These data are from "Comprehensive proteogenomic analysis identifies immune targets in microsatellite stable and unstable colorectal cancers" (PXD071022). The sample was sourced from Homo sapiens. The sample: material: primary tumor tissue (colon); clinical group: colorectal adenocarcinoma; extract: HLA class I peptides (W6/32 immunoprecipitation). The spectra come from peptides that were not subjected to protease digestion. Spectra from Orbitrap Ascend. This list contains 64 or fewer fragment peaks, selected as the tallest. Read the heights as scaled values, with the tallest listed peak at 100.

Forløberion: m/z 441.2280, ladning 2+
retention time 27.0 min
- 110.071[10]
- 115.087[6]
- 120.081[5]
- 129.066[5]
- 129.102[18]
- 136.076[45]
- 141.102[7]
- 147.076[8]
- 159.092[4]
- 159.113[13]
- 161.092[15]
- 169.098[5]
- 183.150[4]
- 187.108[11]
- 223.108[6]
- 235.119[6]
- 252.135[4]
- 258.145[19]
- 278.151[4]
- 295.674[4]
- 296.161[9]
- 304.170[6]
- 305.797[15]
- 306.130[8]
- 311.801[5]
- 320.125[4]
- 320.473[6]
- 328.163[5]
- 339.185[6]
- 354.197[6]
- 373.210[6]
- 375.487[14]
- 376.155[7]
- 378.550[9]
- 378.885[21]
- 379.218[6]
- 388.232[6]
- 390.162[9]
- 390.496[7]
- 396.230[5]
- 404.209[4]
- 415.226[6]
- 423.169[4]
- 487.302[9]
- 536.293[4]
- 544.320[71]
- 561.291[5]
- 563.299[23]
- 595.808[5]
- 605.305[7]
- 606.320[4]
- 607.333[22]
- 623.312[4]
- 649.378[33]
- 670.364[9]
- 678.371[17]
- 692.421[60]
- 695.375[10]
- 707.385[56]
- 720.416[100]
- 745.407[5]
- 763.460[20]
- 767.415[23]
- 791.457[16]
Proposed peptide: SSYGVRAAA
Assignment confidence: 99%
Competing matches: none
Mods: none; Molecular formula: C37H60N12O13; Theoretical neutral mass: 880.4403 Da; Share of listed intensity explained: 25%; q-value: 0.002; Protein: RNA-binding protein 14 (RBM14, Q96PK6); Position in protein: 354-362; Species: Homo sapiens; Order taken from the database: R6-A7
Peak annotations: imm Y at 136.076, a2 at 147.076, y2 at 161.092, b3-H2O at 320.125, y7^2 at 354.197, y4 at 388.232, y5 at 487.302, y6 at 544.320, y7 at 707.385
Further peaks fit a co-eluting peptide: LPRPQGAAA (2+), giving b6 at 649.378, y7 at 670.364, b7 at 720.416, y8 at 767.415, b8 at 791.457